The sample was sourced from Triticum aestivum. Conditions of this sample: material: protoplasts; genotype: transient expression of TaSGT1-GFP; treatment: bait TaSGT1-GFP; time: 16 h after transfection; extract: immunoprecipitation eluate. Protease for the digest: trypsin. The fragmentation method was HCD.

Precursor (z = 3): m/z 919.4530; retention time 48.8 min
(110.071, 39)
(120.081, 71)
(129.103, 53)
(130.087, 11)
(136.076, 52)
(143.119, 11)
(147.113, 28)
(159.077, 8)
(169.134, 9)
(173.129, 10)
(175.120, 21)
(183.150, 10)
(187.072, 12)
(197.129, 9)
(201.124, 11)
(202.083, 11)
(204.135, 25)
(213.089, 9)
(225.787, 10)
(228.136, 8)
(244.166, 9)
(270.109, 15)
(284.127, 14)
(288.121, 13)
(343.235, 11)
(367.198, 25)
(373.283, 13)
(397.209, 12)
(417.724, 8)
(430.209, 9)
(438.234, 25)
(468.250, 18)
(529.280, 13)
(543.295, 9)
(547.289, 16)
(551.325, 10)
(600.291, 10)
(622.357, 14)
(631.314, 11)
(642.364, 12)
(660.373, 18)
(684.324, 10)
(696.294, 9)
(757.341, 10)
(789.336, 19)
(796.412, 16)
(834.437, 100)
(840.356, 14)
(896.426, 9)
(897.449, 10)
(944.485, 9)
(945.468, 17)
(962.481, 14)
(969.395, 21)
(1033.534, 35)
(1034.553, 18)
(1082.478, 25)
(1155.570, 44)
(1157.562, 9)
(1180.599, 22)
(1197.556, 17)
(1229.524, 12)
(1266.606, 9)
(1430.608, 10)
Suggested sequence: HYIWPVTADNYLQPSTSVVDDAHK
How sure: good, 90%
Modified residues: none | Precursor mass error: +4.7 ppm | Matched intensity: 27% | Bonds covered: 7 of 23 | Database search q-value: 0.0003 | Observed mass: 2755.337 Da | Order not shown by the fragments: H1-W4, P5-V6, A8-N10, Y11-Q13, P14-V18, V19-H23
Ions assigned: immonium H = 110.071 | y1-H2O+ = 129.103 | y1-NH3+ = 130.087 | immonium Y = 136.076 | y1+ = 147.113 | y5-H2O++ = 284.127 | b4+ = 600.291 | y6+ = 684.324 | b6+ = 796.412 | b7+ = 897.449 | y11+ = 1155.570 | b10+ = 1197.556 | y12-NH3+ = 1266.606
Probably mixed in: GETVSNHDELM(+15.99)SNFFAQPDALAYGK, charge 3, m/z 919.75; its peaks: b2+ = 187.072 | y2+ = 204.135 | y3+ = 367.198 | y4+ = 438.234 | y6+ = 622.357 | y8+ = 834.437 | y10+ = 1033.534 | b10+ = 1082.478 | y11+ = 1180.599